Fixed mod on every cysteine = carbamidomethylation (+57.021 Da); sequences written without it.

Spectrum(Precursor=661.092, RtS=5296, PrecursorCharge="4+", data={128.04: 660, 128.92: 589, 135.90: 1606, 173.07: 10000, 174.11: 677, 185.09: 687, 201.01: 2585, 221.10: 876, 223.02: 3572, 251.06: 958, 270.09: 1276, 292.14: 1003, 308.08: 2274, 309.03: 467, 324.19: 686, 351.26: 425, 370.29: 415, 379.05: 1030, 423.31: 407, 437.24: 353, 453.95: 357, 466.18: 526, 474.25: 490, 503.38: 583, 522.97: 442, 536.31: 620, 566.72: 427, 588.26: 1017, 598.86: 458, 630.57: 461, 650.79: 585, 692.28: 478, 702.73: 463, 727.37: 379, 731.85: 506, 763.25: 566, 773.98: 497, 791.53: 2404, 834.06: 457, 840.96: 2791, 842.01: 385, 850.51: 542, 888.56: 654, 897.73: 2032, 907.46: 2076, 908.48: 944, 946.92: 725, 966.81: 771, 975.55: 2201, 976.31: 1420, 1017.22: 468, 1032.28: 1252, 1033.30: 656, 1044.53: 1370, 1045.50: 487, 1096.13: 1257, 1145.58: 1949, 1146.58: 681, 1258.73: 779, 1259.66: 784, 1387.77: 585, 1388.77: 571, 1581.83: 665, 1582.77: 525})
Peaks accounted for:
474.25	y4
588.26	y5 +N
850.51	y7 +FD
907.46	y8 +G
1044.53	y9 +H
522.97	y9^2
1145.58	y10 +T
1258.73	y11 +L
1387.77	y12 +E
1581.83	y14 +GH
791.53	y14^2
840.96	y15^2 +V
897.73	y16^2 +I
946.92	y17^2 +V
975.55	y18^2 +G
1032.28	y19^2 +I
1096.13	y21^2 +GA
201.01	b2 +SL
270.09	b3-H2O
173.07	a2
908.48	y8 isotope
1045.50	y9 isotope
1146.58	y10 isotope
1388.77	y12 isotope
1582.77	y14 isotope
Candidate: SLSYGAIGVIVGHELTHGFDNNGRK
ID confidence: 0.99
Mods: none | Molecular formula: C116H181N35O36 | Monoisotopic mass: 2640.3408 Da | Share of listed intensity explained: 58% | From protein: Phosphate-regulating neutral endopeptidase PHEX isoform X1 (phex, A0AC58IPQ3) | Residues: 564-588 | Observed mass: 2640.339 Da

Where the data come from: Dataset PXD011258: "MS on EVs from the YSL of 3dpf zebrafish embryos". Sample species: Danio rerio. The peptides come from proteins digested with trypsin. The spectra come from LTQ Orbitrap, and fragmentation was by HCD. MS2 resolution: low (0.5 m/z tolerance).